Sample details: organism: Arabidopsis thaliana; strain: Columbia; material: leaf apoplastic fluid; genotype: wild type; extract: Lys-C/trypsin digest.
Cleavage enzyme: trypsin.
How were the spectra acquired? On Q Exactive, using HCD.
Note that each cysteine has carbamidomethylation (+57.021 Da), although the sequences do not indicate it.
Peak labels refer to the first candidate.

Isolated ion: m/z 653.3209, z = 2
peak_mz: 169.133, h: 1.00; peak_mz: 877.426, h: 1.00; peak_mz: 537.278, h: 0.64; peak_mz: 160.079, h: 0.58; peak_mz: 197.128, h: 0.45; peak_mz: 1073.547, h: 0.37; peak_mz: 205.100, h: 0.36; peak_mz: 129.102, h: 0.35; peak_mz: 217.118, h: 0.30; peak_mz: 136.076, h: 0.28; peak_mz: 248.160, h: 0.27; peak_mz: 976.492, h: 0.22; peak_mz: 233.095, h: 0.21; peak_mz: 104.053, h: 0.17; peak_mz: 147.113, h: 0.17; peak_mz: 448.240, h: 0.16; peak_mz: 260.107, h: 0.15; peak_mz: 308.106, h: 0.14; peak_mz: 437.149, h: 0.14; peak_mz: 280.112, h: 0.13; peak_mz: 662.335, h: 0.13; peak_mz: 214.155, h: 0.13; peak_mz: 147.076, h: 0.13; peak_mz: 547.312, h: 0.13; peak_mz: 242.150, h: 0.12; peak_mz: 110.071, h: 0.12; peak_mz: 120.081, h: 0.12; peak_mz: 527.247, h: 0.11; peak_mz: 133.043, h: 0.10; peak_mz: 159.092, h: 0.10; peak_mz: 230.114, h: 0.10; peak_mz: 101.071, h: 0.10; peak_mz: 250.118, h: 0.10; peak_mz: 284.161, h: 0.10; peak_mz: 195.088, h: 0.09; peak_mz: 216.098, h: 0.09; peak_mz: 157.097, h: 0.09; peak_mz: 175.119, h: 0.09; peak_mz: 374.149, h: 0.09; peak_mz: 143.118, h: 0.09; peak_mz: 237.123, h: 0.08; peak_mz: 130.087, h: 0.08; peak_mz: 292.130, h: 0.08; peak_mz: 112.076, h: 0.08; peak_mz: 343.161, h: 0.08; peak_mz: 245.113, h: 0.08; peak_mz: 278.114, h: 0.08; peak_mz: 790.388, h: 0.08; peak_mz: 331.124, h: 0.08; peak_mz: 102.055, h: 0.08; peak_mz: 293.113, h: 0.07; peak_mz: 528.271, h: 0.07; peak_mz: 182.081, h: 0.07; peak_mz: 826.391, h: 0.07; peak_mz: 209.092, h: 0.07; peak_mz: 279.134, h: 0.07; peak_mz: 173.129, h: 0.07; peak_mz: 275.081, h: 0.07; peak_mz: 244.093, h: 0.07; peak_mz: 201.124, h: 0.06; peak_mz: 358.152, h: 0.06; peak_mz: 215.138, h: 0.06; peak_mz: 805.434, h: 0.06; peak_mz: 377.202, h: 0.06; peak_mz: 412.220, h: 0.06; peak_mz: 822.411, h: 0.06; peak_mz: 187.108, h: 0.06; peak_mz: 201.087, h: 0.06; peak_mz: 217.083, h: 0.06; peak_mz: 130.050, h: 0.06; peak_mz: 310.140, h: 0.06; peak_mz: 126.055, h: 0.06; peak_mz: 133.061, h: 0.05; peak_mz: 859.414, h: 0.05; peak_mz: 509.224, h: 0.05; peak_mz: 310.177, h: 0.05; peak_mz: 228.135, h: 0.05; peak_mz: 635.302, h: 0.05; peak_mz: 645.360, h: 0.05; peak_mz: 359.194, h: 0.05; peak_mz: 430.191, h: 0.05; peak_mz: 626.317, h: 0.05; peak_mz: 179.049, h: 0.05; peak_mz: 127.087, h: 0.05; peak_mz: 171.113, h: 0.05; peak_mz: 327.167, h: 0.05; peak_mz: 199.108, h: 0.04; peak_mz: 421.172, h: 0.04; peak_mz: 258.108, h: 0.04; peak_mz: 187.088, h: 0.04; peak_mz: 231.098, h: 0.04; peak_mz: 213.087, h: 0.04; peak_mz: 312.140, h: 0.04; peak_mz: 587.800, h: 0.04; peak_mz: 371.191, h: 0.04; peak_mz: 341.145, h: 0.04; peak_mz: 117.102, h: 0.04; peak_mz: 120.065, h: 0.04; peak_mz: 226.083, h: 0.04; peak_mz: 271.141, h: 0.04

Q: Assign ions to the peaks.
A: 147.113 = y1 +K, 248.160 = y2 +T, 377.202 = y3 +E, 448.240 = y4 +A, 547.312 = y5 +V, 662.335 = y6 +D, 790.388 = y7 +Q, 877.426 = y8 +S, 976.492 = y9 +V, 1073.547 = y10 +P, 537.278 = y10++, 587.800 = y11++ +T, 233.095 = b2 +MT, 129.102 = y1-H2O, 130.087 = y1-NH3, 359.194 = y3-H2O, 859.414 = y8-H2O, 528.271 = y10-H2O++, 312.140 = b3-H2O, 205.100 = a2, 284.161 = int PVS, 331.124 = int SQD, 343.161 = int QDV, 412.220 = int PVSQ, 430.191 = int VSQD, 527.247 = int PVSQD, 626.317 = int PVSQDV, 101.071 = imm. Q, 102.055 = imm. E, 104.053 = imm. M

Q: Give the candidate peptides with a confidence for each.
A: MTPVSQDVAETK
ID confidence: 99%